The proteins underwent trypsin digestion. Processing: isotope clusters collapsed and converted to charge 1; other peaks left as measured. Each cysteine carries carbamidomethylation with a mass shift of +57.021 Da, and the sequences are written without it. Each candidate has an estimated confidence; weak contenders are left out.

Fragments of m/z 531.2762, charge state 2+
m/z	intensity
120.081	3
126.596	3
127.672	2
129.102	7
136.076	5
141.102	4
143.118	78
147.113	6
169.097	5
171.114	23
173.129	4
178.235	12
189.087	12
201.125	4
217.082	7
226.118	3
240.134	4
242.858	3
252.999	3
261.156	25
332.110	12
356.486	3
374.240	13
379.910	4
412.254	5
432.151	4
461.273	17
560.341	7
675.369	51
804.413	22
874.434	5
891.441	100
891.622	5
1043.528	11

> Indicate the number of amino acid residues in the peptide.
Length: 10 residues.

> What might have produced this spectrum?
GLSEDVSINK
Confidence: very strong, 99%

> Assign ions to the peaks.
- 129.102: y1-H2O
- 143.118: a2
- 147.113: y1
- 171.114: b2
- 173.129: int. LS-CO
- 189.087: int. SE-CO
- 201.125: int. LS
- 217.082: int. SE
- 240.134: b3-H2O
- 261.156: y2
- 332.110: int. SED
- 374.240: y3
- 461.273: y4
- 560.341: y5
- 675.369: y6
- 804.413: y7
- 891.441: y8

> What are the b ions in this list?
b2.

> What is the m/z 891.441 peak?
Peak at m/z 891.441, assigned y8: the last 8 residues (SEDVSINK), charge 1+.

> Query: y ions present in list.
y1, y2, y3, y4, y5, y6, y7 and y8.

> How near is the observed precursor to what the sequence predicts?
Calculation gives m/z 531.2773, hence an error of -2.1 ppm.